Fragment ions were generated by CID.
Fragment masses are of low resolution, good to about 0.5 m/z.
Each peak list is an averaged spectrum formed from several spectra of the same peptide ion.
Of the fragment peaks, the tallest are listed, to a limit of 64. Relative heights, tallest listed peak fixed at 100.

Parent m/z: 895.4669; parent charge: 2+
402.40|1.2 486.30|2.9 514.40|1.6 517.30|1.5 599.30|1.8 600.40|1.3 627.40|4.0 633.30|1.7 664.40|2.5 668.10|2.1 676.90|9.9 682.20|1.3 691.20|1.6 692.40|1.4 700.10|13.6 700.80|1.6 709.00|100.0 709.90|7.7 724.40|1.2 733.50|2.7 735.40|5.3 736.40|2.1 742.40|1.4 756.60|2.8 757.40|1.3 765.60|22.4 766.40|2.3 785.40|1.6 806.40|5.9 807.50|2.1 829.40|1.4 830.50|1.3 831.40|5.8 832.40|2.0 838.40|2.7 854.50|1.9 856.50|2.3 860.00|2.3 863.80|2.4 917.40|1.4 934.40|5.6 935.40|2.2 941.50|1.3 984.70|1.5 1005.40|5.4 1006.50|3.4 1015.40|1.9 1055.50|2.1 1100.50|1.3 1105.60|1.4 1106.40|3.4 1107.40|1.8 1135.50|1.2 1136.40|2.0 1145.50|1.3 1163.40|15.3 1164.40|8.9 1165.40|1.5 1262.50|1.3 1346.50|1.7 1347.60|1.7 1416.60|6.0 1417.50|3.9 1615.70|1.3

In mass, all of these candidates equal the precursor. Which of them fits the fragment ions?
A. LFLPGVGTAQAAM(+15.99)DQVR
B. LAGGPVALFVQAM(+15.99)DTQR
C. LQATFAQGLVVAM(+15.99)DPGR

The peptide is LFLPGVGTAQAAM(+15.99)DQVR (A).

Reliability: firm, 99%
Matched peaks: 709.00 -> y14++, 765.60 -> y15++, 1163.40 -> y11, 700.10 -> y14-H2O++, 1164.40 -> y11 13C, 1416.60 -> y14, 806.40 -> y7, 934.40 -> y8, 1005.40 -> y9, 735.40 -> y6, 627.40 -> b6, 1417.50 -> y14 13C, 1106.40 -> y10, 1006.50 -> y9 13C, 838.40 -> b9-H2O, 664.40 -> y5, 856.50 -> b9, 935.40 -> y8 13C, 736.40 -> y6 13C, 1055.50 -> b11, 807.50 -> y7 13C, 1107.40 -> y10 13C